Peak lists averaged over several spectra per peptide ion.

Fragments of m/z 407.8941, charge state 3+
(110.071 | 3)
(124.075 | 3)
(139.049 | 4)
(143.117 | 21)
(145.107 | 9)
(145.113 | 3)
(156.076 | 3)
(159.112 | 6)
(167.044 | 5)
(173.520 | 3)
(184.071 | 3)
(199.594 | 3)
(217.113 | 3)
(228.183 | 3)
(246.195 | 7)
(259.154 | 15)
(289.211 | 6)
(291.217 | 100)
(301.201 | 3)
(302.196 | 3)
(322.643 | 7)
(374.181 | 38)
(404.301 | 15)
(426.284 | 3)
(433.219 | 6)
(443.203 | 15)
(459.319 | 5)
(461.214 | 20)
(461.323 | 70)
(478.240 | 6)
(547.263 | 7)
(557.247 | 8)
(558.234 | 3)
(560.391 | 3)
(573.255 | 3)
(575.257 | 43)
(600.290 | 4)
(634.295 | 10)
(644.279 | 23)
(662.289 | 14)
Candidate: (+144.10)-NDSNSVGIK(+144.10), probability 99%
Modifications: an iTRAQ 4-plex tag on the N-terminus and an iTRAQ 4-plex tag on K9
Molecular formula: C45[13C]6H88N14[15N]2O18
Calculated monoisotopic mass: 1220.6605 Da
Identified fragments: 291.22 (y1) | 461.32 (y3) | 575.26 (b4) | 374.18 (b2) | 644.28 (b5-H2O) | 461.21 (b3) | 443.20 (b3-H2O) | 259.15 (b1) | 404.30 (y2) | 662.29 (b5) | 634.30 (a5) | 145.11 (tag ion) | 557.25 (b4-H2O) | 547.26 (a4) | 433.22 (a3) | 560.39 (y4) | 558.23 (b4-NH3)

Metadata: In terms of species, the sample is from Plasmodium falciparum. Ions fragmented via HCD.